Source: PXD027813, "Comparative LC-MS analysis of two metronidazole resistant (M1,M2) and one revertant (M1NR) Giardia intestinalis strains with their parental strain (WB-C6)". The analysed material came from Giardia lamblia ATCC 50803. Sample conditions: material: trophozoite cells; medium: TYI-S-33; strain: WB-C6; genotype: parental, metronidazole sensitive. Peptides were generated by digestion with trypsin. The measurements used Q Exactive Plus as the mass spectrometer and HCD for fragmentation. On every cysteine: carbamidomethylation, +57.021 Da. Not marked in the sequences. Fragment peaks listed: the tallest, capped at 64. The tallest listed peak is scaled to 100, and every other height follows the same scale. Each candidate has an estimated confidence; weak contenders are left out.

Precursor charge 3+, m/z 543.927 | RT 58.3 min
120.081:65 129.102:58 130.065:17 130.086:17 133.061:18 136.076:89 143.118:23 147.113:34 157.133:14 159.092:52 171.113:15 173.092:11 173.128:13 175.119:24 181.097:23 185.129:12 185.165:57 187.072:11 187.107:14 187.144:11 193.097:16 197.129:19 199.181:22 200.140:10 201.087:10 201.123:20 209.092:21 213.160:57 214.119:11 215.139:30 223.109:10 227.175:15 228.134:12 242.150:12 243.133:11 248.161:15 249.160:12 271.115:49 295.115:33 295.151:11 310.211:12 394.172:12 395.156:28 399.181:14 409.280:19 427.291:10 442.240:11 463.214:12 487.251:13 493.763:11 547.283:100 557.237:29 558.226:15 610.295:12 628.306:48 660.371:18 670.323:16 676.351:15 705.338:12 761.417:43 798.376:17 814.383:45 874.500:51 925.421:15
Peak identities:
y1 147.113
y2 248.161
y4 442.240
y6 628.306
y7 814.383
y1-H2O 129.102
y1-NH3 130.086
y6-H2O 610.295
y7-NH3(2+) 399.181
y8-NH3 925.421
y8-NH3(2+) 463.214
b2-NH3 209.092
b4-H2O 394.172
b4-NH3 395.156
b5-H2O 557.237
b5-NH3 558.226
b6-H2O 670.323
b7-H2O 798.376
imm Y 136.076
imm W 159.092
Best hit: QPADYLQWGEGHTK - 0.90
Mods: none; Formula: C73H104N20O23; Matched intensity: 36%; Cleavages seen: 5 of 13; Organism: Giardia intestinalis; Order not fixed by the main ion series: Q1-Q7, G9-E10, G11-H12